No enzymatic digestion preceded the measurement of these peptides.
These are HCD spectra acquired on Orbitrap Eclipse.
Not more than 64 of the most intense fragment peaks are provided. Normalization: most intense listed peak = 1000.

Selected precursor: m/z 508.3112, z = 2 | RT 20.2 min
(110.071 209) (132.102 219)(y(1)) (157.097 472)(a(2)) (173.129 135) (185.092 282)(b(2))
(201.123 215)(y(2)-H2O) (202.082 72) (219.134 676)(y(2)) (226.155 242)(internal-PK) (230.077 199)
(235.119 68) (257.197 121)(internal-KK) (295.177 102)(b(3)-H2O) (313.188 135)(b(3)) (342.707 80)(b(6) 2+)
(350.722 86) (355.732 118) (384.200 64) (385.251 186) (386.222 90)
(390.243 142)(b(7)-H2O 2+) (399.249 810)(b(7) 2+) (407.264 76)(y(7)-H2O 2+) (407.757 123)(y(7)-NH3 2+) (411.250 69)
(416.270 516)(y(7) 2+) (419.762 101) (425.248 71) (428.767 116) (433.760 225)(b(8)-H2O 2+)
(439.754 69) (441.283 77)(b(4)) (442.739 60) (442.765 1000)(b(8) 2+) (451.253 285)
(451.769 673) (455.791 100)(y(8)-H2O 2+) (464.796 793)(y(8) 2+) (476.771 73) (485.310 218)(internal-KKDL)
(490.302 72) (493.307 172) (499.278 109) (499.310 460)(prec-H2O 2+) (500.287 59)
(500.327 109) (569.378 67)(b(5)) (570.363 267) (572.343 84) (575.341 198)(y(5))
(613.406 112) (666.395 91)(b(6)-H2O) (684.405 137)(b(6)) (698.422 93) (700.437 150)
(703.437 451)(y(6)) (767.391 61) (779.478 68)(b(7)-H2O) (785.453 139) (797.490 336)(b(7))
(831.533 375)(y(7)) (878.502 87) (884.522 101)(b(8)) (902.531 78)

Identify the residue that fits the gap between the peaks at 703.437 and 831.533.
The two peaks differ by 128.096; this matches lysine (K), residue mass 128.095.

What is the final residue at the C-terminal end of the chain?
L/I, leucine or isoleucine.

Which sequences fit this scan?
SPKKKDLSL
Est. probability: 99%